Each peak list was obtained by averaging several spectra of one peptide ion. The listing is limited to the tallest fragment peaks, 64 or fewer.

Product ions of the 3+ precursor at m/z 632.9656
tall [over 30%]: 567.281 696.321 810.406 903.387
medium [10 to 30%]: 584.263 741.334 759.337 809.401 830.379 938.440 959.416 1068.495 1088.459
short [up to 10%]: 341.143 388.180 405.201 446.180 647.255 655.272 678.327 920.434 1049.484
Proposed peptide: IAETQESAEEIETYQR
Match probability: 90%
Monoisotopic mass: 1895.8749 Da | Share of listed intensity explained: 68%
Ion assignments: 405.20 y6++, 446.18 int. TQES, 567.28 y4+, 696.32 y5+, 741.33 b7-H2O+, 759.34 b7+, 809.40 y6+, 830.38 b8+, 920.43 y7-H2O+, 938.44 y7+, 959.42 b9+, 1049.48 y8-H2O+, 1088.46 b10+

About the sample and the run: This sample is of Zea mays origin. Fragmentation technique: CID.